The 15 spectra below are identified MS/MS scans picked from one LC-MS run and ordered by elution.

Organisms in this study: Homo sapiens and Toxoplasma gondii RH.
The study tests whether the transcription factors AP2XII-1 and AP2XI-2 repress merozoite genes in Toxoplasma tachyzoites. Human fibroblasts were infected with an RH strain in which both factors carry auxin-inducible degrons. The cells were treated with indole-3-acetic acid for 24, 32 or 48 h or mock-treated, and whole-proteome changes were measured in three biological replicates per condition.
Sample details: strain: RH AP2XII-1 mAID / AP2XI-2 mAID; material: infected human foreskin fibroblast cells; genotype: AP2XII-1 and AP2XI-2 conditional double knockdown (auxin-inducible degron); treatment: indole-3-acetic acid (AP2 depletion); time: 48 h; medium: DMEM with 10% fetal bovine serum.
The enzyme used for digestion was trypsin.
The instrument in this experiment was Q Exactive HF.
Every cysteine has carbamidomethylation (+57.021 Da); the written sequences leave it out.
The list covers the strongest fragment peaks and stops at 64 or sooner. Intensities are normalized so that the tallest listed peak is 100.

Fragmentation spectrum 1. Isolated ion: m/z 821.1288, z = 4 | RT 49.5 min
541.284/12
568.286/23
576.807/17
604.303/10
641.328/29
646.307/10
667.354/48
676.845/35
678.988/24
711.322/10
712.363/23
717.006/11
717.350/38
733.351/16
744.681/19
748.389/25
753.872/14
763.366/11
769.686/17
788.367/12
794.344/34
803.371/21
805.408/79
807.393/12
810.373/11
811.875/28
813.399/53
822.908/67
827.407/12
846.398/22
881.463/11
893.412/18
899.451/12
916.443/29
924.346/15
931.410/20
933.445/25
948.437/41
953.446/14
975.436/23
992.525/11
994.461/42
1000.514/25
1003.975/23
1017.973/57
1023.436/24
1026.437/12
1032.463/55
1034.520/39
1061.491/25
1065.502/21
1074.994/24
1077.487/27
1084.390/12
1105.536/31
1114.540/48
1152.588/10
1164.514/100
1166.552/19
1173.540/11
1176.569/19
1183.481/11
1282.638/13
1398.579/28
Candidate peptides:
- RGDAPAVLTGEEHREETGENTGEEAQENQK [probable]
Matched intensity: 24%
Protein's organism: Toxoplasma gondii
Order not shown by the fragments: R1-A6, L8-G18, Q26-K30
Peak labels:
646.307: y5
717.350: y6
846.398: y7
975.436: y8
1032.463: y9
568.286: b6
667.354: b7
953.446: b18++
1017.973: b19++
678.988: b19+++
1074.994: b20++
717.006: b20+++
769.686: b22+++
916.443: b17-NH3++

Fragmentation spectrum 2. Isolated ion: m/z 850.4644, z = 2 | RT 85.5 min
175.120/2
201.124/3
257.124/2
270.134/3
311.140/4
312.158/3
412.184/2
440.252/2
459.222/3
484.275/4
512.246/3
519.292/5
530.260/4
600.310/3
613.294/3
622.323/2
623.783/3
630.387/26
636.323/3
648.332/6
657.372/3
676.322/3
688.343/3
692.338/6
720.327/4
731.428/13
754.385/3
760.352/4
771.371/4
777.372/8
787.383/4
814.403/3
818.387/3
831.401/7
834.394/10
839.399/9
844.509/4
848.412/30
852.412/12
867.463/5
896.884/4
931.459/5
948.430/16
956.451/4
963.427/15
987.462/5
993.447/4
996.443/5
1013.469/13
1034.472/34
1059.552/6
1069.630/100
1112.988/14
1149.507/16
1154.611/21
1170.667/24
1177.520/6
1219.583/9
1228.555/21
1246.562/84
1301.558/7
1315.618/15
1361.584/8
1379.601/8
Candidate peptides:
- TTQQATPQLTPSSLVK [probable]
Matched intensity: 29%
Protein's organism: Toxoplasma gondii
Order not shown by the fragments: T1-Q4, P7-Q8, P11-K16
Peak labels:
630.387: y6
731.428: y7
844.509: y8
1069.630: y10
1170.667: y11
459.222: b4
530.260: b5
512.246: b5-H2O
613.294: b6-H2O
839.399: b8-NH3
440.252: internal TPQL

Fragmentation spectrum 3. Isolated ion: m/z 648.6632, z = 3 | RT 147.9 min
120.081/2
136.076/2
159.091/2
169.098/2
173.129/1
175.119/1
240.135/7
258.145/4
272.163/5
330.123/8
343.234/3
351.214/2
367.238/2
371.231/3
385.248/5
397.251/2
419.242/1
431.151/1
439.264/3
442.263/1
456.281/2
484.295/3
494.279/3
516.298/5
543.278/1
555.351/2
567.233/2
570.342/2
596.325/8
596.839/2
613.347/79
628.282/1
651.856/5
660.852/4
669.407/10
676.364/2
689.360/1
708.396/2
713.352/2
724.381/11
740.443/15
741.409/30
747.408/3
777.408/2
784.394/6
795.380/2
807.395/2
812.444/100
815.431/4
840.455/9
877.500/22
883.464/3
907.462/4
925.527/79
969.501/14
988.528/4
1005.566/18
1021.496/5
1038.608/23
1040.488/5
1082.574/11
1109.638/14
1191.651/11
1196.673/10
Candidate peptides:
- MSELYESVQHAGNIIPR [confident]
Matched intensity: 18%
Protein's organism: Toxoplasma gondii
Order not shown by the fragments: M1-Y5, S7-V8, G12-I14, I15-P16
Peak labels:
175.119: y1
385.248: y3
669.407: y6
740.443: y7
877.500: y8
1005.566: y9
1191.651: y11
596.325: y11++
660.852: y12++
988.528: y9-NH3
651.856: y12-H2O++
136.076: Y immonium

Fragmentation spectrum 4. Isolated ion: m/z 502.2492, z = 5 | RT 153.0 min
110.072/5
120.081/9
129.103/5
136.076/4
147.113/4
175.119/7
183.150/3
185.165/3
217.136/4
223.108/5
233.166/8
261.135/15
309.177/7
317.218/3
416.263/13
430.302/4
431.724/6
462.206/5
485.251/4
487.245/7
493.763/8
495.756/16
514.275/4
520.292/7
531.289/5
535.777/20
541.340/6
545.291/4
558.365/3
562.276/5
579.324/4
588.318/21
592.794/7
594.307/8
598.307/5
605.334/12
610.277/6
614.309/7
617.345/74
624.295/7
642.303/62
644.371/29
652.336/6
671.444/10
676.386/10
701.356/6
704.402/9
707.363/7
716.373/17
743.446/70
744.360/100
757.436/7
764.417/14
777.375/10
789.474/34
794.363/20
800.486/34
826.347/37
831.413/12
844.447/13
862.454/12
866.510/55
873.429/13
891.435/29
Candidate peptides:
- SEFNHPNPLSSINPEHLHYFK [probable]
Matched intensity: 13%
Order not shown by the fragments: S1-N7, L9-I12, H16-L17, H18-F20
Peak labels:
147.113: y1
594.307: y4
844.447: y6
487.245: y7++
535.777: y8++
592.794: y9++
826.347: b7
462.206: b8++
129.103: y1-H2O
110.072: H immonium
120.081: F immonium
136.076: Y immonium

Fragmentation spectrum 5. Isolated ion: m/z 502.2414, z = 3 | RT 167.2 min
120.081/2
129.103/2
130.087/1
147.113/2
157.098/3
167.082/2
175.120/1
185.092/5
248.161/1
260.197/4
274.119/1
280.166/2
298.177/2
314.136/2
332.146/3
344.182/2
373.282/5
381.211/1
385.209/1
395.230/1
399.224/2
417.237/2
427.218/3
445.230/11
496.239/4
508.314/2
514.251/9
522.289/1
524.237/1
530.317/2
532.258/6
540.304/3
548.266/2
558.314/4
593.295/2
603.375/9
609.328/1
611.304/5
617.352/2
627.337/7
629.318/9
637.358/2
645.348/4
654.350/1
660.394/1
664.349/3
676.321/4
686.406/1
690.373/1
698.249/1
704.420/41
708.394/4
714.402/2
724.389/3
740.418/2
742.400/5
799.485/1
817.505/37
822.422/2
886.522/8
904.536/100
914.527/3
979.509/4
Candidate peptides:
- DWSHDGVAELFTK [probable]
Matched intensity: 8%
Protein's organism: Toxoplasma gondii
Order not shown by the fragments: D1-H4, D5-G6
Peak labels:
147.113: y1
248.161: y2
395.230: y3
508.314: y4
637.358: y5
708.394: y6
979.509: y9
698.249: b6
129.103: y1-H2O
130.087: y1-NH3
593.295: y11-H2O++
274.119: a2
496.239: parent-H2O+++
120.081: F immonium

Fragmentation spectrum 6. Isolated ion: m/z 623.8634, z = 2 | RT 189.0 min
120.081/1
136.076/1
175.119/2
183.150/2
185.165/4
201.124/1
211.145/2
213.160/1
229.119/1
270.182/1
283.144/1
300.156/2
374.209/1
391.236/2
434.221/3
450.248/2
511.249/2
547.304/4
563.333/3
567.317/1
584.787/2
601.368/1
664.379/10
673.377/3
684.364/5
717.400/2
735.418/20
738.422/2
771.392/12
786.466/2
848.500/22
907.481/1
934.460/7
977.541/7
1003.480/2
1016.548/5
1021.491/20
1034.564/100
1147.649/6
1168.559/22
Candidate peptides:
- VIGELATIFQR [confident]
Matched intensity: 65%
Protein's organism: Toxoplasma gondii
Order not shown by the fragments: F9-Q10
Peak labels:
175.119: y1
450.248: y3
563.333: y4
664.379: y5
735.418: y6
848.500: y7
977.541: y8
1034.564: y9
1147.649: y10
213.160: b2
270.182: b3
717.400: y6-H2O
1016.548: y9-H2O
185.165: a2
300.156: internal IGE
120.081: F immonium
Further peaks fit a co-eluting peptide: LDTPLYFSYSHLVCR/3 at m/z 624.31, with b2 229.119, y3 434.221, y4 547.304, y5 684.364, y6 771.392, y7 934.460, y8 1021.491, y9 1168.559

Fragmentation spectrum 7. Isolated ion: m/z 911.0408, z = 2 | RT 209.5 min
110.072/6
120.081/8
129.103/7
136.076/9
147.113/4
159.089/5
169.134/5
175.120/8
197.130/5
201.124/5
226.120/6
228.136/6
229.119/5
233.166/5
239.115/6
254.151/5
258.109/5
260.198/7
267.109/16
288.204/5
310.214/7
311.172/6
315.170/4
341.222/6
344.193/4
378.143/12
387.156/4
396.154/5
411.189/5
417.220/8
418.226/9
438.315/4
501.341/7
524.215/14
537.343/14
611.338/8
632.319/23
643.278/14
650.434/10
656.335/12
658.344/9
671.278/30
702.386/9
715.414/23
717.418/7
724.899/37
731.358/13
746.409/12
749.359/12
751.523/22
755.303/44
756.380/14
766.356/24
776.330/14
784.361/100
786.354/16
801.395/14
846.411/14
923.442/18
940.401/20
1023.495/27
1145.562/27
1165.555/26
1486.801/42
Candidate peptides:
- HEEQFLKPVLVQILK [confident]
Matched intensity: 36%
Protein's organism: Toxoplasma gondii
Order not shown by the fragments: H1-E2, K7-L10
Peak labels:
147.113: y1
260.198: y2
501.341: y4
267.109: b2
396.154: b3
524.215: b4
671.278: b5
784.361: b6
611.338: b10++
724.899: b12++
129.103: y1-H2O
378.143: b3-H2O
766.356: b6-H2O
239.115: a2
310.214: internal PVL
341.222: internal LVQ
537.343: internal PVLVQ
110.072: H immonium
120.081: F immonium

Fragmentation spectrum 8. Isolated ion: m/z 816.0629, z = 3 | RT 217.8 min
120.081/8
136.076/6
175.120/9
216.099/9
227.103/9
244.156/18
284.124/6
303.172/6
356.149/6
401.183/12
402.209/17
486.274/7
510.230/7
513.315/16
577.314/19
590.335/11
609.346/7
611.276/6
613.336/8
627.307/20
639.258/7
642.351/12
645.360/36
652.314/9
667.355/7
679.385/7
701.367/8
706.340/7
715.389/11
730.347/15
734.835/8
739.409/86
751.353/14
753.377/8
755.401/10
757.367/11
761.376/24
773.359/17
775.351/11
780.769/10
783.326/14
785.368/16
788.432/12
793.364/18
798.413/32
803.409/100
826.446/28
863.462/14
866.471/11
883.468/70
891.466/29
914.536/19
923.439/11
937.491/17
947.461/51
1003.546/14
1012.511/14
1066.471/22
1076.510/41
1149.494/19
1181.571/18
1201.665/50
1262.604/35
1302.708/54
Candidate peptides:
- VLDWVFTPEGPEEGSPEALAM(+15.99)R [probable]
Matched intensity: 41%
Order not shown by the fragments: V1-V5, F6-T7, P8-E12, G14-S15, P16-E17, A18-M21
Peak labels:
175.120: y1
577.314: y5
803.409: y7
402.209: y7++
947.461: y9
1076.510: y10
793.364: y15++
613.336: b5
513.315: y5-CH4SO
739.409: y7-CH4SO
826.446: y8-CH4SO
883.468: y9-CH4SO
1012.511: y10-CH4SO
284.124: internal PEG
356.149: internal PEE
401.183: internal DWV
120.081: F immonium

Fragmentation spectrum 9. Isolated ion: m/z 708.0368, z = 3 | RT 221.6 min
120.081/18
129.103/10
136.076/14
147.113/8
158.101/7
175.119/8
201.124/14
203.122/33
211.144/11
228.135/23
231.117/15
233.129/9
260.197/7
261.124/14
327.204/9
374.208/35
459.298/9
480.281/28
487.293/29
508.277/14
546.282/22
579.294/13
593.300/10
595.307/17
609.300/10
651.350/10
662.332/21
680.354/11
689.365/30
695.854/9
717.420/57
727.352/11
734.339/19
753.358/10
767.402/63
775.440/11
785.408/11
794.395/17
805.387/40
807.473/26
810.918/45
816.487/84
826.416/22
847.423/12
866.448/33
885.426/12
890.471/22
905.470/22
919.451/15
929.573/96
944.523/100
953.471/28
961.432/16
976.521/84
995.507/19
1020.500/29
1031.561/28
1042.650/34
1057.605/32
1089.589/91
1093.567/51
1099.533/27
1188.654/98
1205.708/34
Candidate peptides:
- MVVTASPDTYLHVIDYGLK [confident]
Matched intensity: 23%
Protein's organism: Toxoplasma gondii
Order not shown by the fragments: M1-V2, V3-A5, P7-Y10, V13-I14, Y16-G17
Peak labels:
147.113: y1
260.197: y2
480.281: y4
595.307: y5
807.473: y7
944.523: y8
1057.605: y9
767.402: y13++
810.918: y14++
231.117: b2
129.103: y1-H2O
203.122: a2
136.076: Y immonium
Further peaks fit a co-eluting peptide: LPYLLVGDSVVLK/2 at m/z 708.43, with b2 211.144, b3 374.208, b4 487.293, y7 717.420, y8 816.487, y9 929.573, y10 1042.650, y11 1205.708

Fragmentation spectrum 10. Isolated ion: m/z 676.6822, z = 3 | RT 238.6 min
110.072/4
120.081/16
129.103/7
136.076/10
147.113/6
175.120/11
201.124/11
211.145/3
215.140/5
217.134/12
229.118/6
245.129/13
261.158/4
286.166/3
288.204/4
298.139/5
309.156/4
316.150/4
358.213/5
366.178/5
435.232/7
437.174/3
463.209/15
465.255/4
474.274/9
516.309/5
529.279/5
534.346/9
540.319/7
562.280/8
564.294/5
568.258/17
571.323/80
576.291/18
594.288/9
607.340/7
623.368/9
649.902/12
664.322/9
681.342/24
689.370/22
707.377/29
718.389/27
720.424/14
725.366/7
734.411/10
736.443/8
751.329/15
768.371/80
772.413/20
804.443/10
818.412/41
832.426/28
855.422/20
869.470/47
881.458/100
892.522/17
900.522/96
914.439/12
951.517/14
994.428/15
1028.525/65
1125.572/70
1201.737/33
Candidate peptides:
- LLGHLWFEAENFPEAVR [probable]
Matched intensity: 17%
Order not shown by the fragments: L1-L5, F7-E10, E14-V16
Peak labels:
175.120: y1
474.274: y4
571.323: y5
286.166: y5++
718.389: y6
832.426: y7
534.346: b5
720.424: b6
110.072: H immonium
120.081: F immonium

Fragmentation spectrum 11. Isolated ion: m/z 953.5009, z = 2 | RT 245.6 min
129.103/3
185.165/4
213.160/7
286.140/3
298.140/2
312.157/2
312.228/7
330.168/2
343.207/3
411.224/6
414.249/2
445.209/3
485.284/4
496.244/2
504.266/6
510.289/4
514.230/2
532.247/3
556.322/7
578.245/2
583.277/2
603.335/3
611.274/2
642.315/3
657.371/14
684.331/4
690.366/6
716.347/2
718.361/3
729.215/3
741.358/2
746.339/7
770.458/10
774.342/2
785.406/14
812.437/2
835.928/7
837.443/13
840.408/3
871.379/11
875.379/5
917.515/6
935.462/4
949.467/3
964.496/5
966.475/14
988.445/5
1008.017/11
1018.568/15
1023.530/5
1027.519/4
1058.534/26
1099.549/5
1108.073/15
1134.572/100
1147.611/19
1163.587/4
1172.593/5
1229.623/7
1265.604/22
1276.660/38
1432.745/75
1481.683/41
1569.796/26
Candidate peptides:
- LVVLSEMPAEFSVDELK [confident]
Matched intensity: 36%
Protein's organism: Toxoplasma gondii
Order not shown by the fragments: L1-V2, S5-E6, P8-A9, D14-K17
Peak labels:
504.266: y4
603.335: y5
690.366: y6
837.443: y7
966.475: y8
1134.572: y10
1265.604: y11
1481.683: y13
213.160: b2
312.228: b3
129.103: y1-H2O
185.165: a2
298.140: internal PAE
312.157: internal LSE-H2O
330.168: internal LSE
445.209: internal PAEF
Further peaks fit a co-eluting peptide: GVELNEVTSSGLTHGVEETFLTAAAPAR/3 at m/z 952.82, with b3 286.140, y3 343.207, y4 414.249, y5 485.284, y6 556.322, y7 657.371, y8 770.458, y9 917.515, y10 1018.568, y11 1147.611, y12 1276.660, y14 1432.745, y15 1569.796

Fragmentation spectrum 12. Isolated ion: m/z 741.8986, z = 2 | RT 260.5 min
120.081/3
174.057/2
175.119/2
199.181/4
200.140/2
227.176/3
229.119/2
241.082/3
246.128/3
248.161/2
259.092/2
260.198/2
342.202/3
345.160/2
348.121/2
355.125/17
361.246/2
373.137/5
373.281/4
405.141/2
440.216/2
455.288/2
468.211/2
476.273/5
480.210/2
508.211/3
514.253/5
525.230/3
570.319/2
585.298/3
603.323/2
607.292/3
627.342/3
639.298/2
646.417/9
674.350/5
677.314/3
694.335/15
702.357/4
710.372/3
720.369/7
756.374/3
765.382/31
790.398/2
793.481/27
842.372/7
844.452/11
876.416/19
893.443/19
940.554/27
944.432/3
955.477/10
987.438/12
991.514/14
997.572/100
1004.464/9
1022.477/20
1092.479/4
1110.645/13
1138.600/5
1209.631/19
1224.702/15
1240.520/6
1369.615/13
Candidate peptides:
- EENLGFFSSVLLK [confident]
Matched intensity: 44%
Protein's organism: Toxoplasma gondii
Order not shown by the fragments: S8-V10, L12-K13
Peak labels:
260.198: y2
373.281: y3
646.417: y6
793.481: y7
940.554: y8
997.572: y9
1110.645: y10
1224.702: y11
259.092: b2
373.137: b3
241.082: b2-H2O
355.125: b3-H2O
468.211: b4-H2O
525.230: b5-H2O
199.181: internal LL-CO
227.176: internal LL
120.081: F immonium

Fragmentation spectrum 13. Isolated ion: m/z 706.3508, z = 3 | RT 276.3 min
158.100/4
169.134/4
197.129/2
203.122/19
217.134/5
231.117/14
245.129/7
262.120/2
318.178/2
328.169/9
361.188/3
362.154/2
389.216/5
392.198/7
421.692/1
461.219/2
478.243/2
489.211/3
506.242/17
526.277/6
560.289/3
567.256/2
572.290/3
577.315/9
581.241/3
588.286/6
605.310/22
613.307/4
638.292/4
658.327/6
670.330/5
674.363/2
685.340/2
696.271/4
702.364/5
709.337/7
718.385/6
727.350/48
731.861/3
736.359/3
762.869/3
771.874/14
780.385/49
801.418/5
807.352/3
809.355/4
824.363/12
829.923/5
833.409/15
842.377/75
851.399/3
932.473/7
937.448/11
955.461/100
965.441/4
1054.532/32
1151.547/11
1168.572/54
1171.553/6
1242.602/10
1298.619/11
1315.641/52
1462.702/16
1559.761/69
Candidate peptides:
- MVMPVPFFNVINGGSHAGNK via the M+1 peak [probable]
Matched intensity: 16%
Order not shown by the fragments: M1-V2, P4-N12, G18-K20
Peak labels:
318.178: y3
389.216: y4
526.277: y5
613.307: y6
670.330: y7
727.350: y8
231.117: b2
362.154: b3
709.337: y8-H2O
824.363: y9-NH3
937.448: y10-NH3
203.122: a2

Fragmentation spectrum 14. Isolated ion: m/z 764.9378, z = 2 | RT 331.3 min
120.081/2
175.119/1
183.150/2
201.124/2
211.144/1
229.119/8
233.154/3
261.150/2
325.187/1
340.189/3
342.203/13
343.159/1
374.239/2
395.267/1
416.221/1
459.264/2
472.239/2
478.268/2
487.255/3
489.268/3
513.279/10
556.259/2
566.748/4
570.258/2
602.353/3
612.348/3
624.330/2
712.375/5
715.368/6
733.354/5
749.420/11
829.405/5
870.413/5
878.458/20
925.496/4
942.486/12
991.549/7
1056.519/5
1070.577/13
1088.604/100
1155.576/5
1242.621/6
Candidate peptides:
- IDLVPIEFLDNLK [confident]
Matched intensity: 66%
Protein's organism: Toxoplasma gondii
Order not shown by the fragments: I1-D2, N11-K13
Peak labels:
374.239: y3
489.268: y4
602.353: y5
749.420: y6
878.458: y7
991.549: y8
1088.604: y9
229.119: b2
342.203: b3
472.239: y4-NH3
201.124: a2
183.150: internal PI-CO
211.144: internal PI
340.189: internal PIE
343.159: internal LDN
487.255: internal PIEF
715.368: internal PIEFLD
120.081: F immonium

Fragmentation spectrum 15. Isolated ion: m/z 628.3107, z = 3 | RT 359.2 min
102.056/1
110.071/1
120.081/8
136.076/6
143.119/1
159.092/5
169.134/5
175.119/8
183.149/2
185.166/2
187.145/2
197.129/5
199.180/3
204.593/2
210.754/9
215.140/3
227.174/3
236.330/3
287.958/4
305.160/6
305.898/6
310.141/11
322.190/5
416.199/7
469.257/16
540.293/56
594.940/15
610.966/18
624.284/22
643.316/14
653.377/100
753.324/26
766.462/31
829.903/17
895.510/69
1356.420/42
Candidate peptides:
- YSNPPDWQEILAFFR [confident]
Matched intensity: 66%
Protein's organism: Toxoplasma gondii
Order not shown by the fragments: Y1-Q8
Peak labels:
175.119: y1
322.190: y2
469.257: y3
540.293: y4
653.377: y5
766.462: y6
895.510: y7
305.160: y2-NH3
199.180: internal IL-CO
227.174: internal IL
310.141: internal PPD
753.324: internal PPDWQE
102.056: E immonium
120.081: F immonium
136.076: Y immonium
159.092: W immonium